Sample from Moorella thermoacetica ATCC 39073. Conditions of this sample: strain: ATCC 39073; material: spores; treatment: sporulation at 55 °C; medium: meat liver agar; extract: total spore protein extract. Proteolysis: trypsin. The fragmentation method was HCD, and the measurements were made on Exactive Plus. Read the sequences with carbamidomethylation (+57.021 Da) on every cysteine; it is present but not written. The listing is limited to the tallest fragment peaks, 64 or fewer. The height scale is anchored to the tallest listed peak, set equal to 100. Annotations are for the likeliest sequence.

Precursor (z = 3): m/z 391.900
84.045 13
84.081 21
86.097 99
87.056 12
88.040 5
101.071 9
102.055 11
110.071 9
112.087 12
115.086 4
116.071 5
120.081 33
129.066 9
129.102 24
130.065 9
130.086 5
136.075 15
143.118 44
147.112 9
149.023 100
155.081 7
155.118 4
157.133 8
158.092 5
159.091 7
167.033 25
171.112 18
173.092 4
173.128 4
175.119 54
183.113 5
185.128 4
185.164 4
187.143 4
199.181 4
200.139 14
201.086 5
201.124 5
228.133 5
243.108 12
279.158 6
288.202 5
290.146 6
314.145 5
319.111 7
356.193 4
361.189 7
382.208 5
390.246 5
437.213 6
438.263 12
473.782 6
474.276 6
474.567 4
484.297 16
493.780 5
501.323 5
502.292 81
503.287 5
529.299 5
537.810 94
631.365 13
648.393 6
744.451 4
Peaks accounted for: 175.119 y1 +R, 501.323 y4 +GLR, 648.393 y5 +F, 438.263 y7²⁺ +NL, 473.782 y8²⁺ +A, 502.292 y9²⁺ +G, 537.810 y10²⁺ +A, 171.112 b2 +VA, 228.133 b3 +G, 158.092 y1-NH3, 484.297 y4-NH3, 631.365 y5-NH3, 744.451 y6-NH3, 493.780 y9-NH3²⁺, 529.299 y10-NH3²⁺, 143.118 a2, 200.139 a3, 101.071 int(AG-CO), 129.066 int(AG), 243.108 int(GAN), 314.145 int(AGAN), 356.193 int(GANL), 86.097 immonium L/I, 87.056 immonium N, 112.087 immonium R-NH3, 120.081 immonium F
Possible peptides:
#1 VAGANLFGLRR (99%)
Modifications: none
Elemental formula: C52H88N18O13
Matched intensity: 60%
Bond coverage: 7 of 10
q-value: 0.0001
Measured neutral mass: 1172.678 Da